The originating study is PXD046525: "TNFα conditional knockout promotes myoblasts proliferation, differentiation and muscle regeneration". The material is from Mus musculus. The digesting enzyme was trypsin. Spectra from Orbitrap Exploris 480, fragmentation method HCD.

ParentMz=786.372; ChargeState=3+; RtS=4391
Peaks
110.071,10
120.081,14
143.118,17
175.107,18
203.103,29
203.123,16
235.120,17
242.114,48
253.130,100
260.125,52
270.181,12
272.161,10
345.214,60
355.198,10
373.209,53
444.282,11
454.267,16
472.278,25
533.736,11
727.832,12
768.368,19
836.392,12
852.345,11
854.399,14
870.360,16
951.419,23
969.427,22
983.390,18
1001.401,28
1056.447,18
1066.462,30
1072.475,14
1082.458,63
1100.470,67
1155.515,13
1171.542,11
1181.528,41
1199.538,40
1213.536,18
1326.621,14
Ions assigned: 854.40 -> y6 | 969.43 -> y7 +D | 1066.46 -> y8 +P | 533.74 -> y8^2+ | 1213.54 -> y9 +F | 1326.62 -> y10 +I | 120.08 -> imm. F
Top candidate: TSGTVEDDLIIFPDDC(cam)EFKR (confidence 90%)
Modifications: carbamidomethylation on C16; Formula: C102H157N25O37S; Share of listed intensity explained: 12%; Precursor neutral mass: 2356.094 Da